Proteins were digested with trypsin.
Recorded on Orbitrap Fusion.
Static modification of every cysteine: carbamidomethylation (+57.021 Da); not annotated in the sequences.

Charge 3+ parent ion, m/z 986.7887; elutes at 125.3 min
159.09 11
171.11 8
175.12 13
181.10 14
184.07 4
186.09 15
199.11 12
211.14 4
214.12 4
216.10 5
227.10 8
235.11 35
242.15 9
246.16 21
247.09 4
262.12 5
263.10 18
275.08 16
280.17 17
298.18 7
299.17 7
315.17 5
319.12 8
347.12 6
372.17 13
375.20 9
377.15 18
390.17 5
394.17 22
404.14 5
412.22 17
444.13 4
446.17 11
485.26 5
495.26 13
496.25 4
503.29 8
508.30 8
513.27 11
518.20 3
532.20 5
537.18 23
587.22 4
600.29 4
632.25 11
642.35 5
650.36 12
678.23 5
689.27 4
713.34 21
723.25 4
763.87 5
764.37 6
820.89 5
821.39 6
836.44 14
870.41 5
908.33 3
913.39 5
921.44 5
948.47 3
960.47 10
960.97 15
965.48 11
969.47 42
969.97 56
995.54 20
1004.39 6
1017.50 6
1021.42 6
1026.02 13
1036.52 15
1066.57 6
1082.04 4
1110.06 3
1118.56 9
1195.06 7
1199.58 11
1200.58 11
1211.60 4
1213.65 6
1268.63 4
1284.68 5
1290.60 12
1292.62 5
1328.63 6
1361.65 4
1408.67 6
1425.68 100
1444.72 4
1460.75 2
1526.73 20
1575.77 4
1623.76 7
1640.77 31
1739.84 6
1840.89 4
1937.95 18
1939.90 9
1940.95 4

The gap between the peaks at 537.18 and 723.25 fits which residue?
Subtraction gives 186.07, which matches the residue mass of tryptophan (W) (186.08).

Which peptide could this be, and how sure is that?
DFNCWGQLPTVNTPEYAEWFKEAR
Match confidence: high, 99%
Also possible: none

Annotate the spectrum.
175.12 (y1), 246.16 (y2), 375.20 (y3), 503.29 (y4), 650.36 (y5), 836.44 (y6), 965.48 (y7), 1036.52 (y8), 1199.58 (y9), 1328.63 (y10), 1425.68 (y11), 713.34 (y11 2+), 1526.73 (y12), 763.87 (y12 2+), 1640.77 (y13), 820.89 (y13 2+), 1739.84 (y14), 870.41 (y14 2+), 1840.89 (y15), 1937.95 (y16), 969.47 (y16 2+), 1026.02 (y17 2+), 1118.56 (y19 2+), 1211.60 (y20 2+), 263.10 (b2), 377.15 (b3), 537.18 (b4), 723.25 (b5), 908.33 (b7), 1021.42 (b8), 1623.76 (y13-NH3), 960.47 (y16-H2O 2+), 960.97 (y16-NH3 2+), 1017.50 (y17-NH3 2+), 1004.39 (b8-NH3), 235.11 (a2), 171.11 (internal-PT-CO), 181.10 (internal-PT-H2O), 186.09 (internal-GQ), 199.11 (internal-PT), 211.14 (internal-LP), 214.12 (internal-VN), 216.10 (internal-NT), 227.10 (internal-PE), 242.15 (internal-QL), 247.09 (internal-NC-CO), 262.12 (internal-FN), 275.08 (internal-NC), 280.17 (internal-PTV-H2O), 298.18 (internal-PTV), 299.17 (internal-GQL), 315.17 (internal-TVN), 319.12 (internal-CW-CO), 347.12 (internal-CW), 372.17 (internal-WGQ), 390.17 (internal-PEY), 412.22 (internal-PTVN), 513.27 (internal-PTVNT), 532.20 (internal-CWGQ), 159.09 (immonium W), 764.37 (y12 2+ iso1), 821.39 (y13 2+ iso1), 969.97 (y16 2+ iso1), 1200.58 (y9 iso1)

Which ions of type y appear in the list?
y1, y2, y3, y4, y5, y6, y7, y8, y9, y10, y11, y12, y13, y14, y15, y16, y17, y19 and y20.